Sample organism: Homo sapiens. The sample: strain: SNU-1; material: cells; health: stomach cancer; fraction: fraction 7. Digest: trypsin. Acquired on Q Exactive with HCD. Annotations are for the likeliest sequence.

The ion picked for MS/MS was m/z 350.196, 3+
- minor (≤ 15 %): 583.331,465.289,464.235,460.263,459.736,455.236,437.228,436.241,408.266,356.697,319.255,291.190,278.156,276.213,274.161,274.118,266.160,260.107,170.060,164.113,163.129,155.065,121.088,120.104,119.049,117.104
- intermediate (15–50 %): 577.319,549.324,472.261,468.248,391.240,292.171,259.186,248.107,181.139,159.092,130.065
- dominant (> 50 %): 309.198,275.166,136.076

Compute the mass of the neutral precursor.
A neutral mass of 1047.566 Da follows from (m/z − 1.00728) × 3.

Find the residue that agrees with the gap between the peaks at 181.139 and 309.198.
The residue matching the gap of 128.059 is glutamine (Q), residue mass 128.059.

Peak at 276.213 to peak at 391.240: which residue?
A difference of 115.027 is observed; it matches aspartate (D), residue mass 115.027.

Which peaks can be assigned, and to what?
- Imm-Y, 136.08
- Imm-W, 159.09
- y1-H2O, 163.13
- y1-NH3, 164.11
- y1, 181.14
- b2-NH3, 259.19
- b2, 276.21
- int(R(+6)D), 278.16
- y2-H2O, 291.19
- y2-NH3, 292.17
- y2, 309.20
- b3, 391.24
- y3-NH3, 455.24
- y6-NH3++, 459.74
- int(R(+6)DW), 464.24
- y6++, 468.25
- y3, 472.26
- a4, 549.32
- b4, 577.32

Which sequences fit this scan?
IR(+6)DWYQR(+6)
Conf.: very strong, 99%

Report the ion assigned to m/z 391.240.
The peak at m/z 391.240 is assigned to b3, which represents the first 3 residues (IRD), charge 1+.

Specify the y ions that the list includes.
y1, y2, y3 and y6.

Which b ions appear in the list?
b2, b3 and b4.